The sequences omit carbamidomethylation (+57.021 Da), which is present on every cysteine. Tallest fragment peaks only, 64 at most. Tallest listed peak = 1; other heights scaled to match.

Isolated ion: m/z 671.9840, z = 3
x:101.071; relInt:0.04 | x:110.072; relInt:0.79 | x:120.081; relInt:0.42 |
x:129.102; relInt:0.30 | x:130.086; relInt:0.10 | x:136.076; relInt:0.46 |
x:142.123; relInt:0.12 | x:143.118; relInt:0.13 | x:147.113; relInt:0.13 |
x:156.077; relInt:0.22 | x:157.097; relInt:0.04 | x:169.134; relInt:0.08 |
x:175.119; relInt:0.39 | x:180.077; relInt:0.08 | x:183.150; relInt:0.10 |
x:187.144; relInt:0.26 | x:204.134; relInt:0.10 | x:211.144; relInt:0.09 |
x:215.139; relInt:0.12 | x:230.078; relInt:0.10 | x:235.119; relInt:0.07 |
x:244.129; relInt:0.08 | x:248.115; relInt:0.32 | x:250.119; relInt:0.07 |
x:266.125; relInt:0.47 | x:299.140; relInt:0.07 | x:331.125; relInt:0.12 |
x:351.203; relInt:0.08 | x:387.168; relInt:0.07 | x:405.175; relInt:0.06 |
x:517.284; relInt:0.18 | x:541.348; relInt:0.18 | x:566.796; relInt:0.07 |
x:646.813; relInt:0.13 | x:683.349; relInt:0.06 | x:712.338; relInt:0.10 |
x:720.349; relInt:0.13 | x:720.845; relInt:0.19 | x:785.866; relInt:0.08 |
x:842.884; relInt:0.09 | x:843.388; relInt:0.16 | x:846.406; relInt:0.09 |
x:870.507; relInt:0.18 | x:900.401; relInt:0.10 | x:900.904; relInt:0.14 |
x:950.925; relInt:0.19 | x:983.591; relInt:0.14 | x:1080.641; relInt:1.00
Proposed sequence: ITDNMFCAGFKPDEGRR (confidence 99%)
Modifications: only the fixed ones
Calculated mass: 2012.9197 Da
Mass error: +5.2 ppm
Matched intensity: 33%
Protein: Prothrombin (F2, F7BFJ1)
Order not fixed by the main ion series: A8-D13, E14-R16
Annotation: 120.081 -> imm F; 175.119 -> y1; 187.144 -> a2; 215.139 -> b2; 331.125 -> int TDN; 517.284 -> y4; 566.796 -> y10++; 646.813 -> y11++; 712.338 -> y6-NH3; 720.349 -> y12++; 720.845 -> y12++ 13C; 785.866 -> y13++; 842.884 -> y14++; 843.388 -> y14++ 13C; 900.401 -> y15++; 900.904 -> y15++ 13C; 950.925 -> y16++

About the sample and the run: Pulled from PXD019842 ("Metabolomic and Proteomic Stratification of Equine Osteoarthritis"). Organism: Equus caballus. Synovial fluid from horses with varying osteoarthritis severity was analysed by label-free proteomics, both native and after ProteoMiner depletion. The study aims to find protein markers that stratify osteoarthritis severity. Conditions of this sample: material: synovial fluid; extract: ProteoMiner depleted. Enzyme used for proteolysis: trypsin. Tandem mass spectra were obtained on Q Exactive.